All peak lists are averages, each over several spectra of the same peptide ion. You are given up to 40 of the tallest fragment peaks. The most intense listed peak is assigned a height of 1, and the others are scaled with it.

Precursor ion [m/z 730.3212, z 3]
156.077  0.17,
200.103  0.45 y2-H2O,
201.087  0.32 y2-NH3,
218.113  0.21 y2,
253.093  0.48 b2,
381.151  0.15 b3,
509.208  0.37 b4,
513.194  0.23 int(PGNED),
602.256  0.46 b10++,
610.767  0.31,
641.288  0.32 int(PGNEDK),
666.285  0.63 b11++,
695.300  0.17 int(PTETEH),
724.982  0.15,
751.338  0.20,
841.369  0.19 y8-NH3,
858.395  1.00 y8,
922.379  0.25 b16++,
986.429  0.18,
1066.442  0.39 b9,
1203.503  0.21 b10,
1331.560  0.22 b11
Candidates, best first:
- HN(+0.98)QQPTETEHQPGNEDKQA: fairly confident
Cleavages seen: 8 of 18 | Protein: Hydrogenase-1 small chain (hyaA, P69739) | Residues the ladder does not order: H1-N2, P5-E9, P12-D16, Q18-A19

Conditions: Derived from Escherichia coli. Fragmentation used: HCD.